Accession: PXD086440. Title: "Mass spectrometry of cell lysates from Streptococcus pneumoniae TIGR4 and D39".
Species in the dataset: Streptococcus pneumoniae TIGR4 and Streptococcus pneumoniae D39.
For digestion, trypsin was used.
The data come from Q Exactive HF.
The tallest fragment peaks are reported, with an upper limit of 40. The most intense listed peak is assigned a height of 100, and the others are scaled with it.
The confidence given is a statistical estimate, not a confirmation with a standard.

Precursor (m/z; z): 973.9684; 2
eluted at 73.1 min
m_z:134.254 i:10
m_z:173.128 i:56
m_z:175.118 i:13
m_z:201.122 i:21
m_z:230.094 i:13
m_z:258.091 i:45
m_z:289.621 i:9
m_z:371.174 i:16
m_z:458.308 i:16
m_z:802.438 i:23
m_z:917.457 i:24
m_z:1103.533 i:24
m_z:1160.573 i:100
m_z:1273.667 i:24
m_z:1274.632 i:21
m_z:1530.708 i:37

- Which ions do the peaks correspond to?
  a2 (173.128), y1 (175.118), b2 (201.122), internal PC[Carbamidomethyl]-CO (230.094), internal PC[Carbamidomethyl] (258.091), internal PC[Carbamidomethyl]L (371.174), y4 (458.308), y7 (802.438), y8 (917.457), y9 (1103.533), y10 (1160.573), y11 (1273.667), y13 (1530.708)

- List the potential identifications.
  SITDPC[Carbamidomethyl]LGWDNTEALVR
Probability correct: 99%
Not ruled out: none in contention

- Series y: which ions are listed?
  y1, y4, y7, y8, y9, y10, y11 and y13.